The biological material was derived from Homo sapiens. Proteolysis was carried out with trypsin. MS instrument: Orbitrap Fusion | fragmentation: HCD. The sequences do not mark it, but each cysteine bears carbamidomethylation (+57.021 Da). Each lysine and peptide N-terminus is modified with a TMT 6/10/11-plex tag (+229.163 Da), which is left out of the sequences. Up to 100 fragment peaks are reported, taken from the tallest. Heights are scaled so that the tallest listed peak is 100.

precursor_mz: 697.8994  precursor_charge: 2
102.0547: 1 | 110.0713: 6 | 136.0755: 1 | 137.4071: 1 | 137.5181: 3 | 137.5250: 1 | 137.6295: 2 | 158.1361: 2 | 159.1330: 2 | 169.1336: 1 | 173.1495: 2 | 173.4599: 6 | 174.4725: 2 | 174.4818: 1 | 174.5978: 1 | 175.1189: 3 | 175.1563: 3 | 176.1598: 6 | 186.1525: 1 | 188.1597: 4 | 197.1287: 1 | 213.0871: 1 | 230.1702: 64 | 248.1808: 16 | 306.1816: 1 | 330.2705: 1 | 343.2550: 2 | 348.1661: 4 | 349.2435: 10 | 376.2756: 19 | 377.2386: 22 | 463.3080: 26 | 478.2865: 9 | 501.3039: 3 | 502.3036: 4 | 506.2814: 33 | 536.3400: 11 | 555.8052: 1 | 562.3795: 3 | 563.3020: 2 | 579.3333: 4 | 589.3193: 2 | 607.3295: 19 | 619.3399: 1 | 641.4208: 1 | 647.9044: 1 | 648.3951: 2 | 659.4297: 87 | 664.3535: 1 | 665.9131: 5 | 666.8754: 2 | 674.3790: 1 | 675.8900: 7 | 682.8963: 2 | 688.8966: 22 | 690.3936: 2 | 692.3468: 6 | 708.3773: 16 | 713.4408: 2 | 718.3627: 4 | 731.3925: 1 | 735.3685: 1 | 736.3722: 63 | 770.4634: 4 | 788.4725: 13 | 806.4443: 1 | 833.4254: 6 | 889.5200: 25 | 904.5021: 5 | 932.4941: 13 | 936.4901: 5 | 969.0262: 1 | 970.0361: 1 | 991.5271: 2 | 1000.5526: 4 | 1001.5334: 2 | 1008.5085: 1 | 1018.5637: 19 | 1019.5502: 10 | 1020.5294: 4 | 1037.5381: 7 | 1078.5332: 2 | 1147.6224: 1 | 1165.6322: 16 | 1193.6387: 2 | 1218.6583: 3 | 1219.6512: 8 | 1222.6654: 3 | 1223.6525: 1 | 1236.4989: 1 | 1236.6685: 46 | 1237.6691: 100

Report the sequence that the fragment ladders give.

Neutral precursor mass: 1393.784 Da, from m/z 697.8994 at charge 2+.

y-ion ladder, read starting at the C-terminus, from H2O plus a proton (19.018):
y1 376.2756: +357.2578 = K(+229.16)
y2 463.3080: +87.0324 = S
y3 562.3795: +99.0715 = V
y4 659.4297: +97.0502 = P
y5 788.4725: +129.0428 = E
y6 889.5200: +101.0475 = T
y7 1018.5637: +129.0437 = E
From the last y ion to the whole peptide (MH+): 376.23 = F with the terminal +229.16

Starting from a proton (1.007), the b series reads from the N-terminus:
b1 377.2386: +376.2313 = F with the terminal +229.16
b2 506.2814: +129.0428 = E
b3 607.3295: +101.0481 = T
b4 736.3722: +129.0427 = E
b5 833.4254: +97.0532 = P
b6 932.4941: +99.0687 = V
From the last b ion up to MH+ less water: 444.29 = a gap that could be K(+229.16) + S

FETEPVSK, calculated mass 1393.786 Da, is the peptide that was matched.

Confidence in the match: 0.99
Ions assigned: 102.0547 E immonium; 169.1336 internal-PV-CO; 197.1287 internal-PV; 230.1702 cleaved tag; 349.2435 a1; 376.2756 y1; 377.2386 b1; 463.3080 y2; 478.2865 a2; 506.2814 b2; 562.3795 y3; 579.3333 a3; 589.3193 b3-H2O; 607.3295 b3; 641.4208 y4-H2O; 659.4297 y4; 688.8966 precursor-H2O²⁺; 708.3773 a4; 718.3627 b4-H2O; 736.3722 b4; 770.4634 y5-H2O; 788.4725 y5; 833.4254 b5; 889.5200 y6; 904.5021 a6; 932.4941 b6; 1000.5526 y7-H2O; 1018.5637 y7